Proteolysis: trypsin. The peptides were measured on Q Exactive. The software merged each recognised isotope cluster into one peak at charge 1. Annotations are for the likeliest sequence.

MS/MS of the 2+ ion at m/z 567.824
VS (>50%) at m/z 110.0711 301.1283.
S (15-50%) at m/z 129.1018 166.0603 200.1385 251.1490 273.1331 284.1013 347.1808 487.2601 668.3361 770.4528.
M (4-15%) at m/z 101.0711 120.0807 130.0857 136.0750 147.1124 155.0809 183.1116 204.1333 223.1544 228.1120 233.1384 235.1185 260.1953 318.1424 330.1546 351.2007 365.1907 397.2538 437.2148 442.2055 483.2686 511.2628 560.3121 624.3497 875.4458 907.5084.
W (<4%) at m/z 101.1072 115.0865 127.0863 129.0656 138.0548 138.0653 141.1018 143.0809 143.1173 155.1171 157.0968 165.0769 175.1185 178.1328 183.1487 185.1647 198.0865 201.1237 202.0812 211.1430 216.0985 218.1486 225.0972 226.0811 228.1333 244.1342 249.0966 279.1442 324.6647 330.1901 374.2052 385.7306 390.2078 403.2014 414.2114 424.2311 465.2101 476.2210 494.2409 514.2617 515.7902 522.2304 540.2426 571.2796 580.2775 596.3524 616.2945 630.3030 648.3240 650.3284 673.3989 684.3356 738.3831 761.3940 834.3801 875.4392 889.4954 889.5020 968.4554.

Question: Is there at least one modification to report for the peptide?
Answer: The answer is no.

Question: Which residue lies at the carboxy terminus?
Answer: K (lysine).

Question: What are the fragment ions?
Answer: 147.1124: y1 +K, 260.1953: y2 +I, 397.2538: y3 +H, 560.3121: y4 +Y, 673.3989: y5 +I, 770.4528: y6 +P, 385.7306: y6 2+, 907.5084: y7 +H, 228.1333: b2 +NI, 365.1907: b3 +H, 738.3831: b6 +PIY, 875.4458: b7 +H, 129.1018: y1-H2O, 130.0857: y1-NH3, 347.1808: b3-H2O, 200.1385: a2, 374.2052: int. PIY, 414.2114: int. IYH, 511.2628: int. HPIY, 624.3497: int. PIYHI, 101.1072: imm. K, 110.0711: imm. H, 136.0750: imm. Y

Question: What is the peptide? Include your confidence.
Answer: NIHPIYHIK
Confidence: near certain, 99%

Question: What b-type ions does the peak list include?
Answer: b2, b3, b6 and b7.

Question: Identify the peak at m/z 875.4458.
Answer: The peak at m/z 875.4458 belongs to b7, i.e. the first 7 residues (NIHPIYH), charge 1+.

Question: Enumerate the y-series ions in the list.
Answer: y1, y2, y3, y4, y5, y6 and y7.

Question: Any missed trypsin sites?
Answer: None were missed.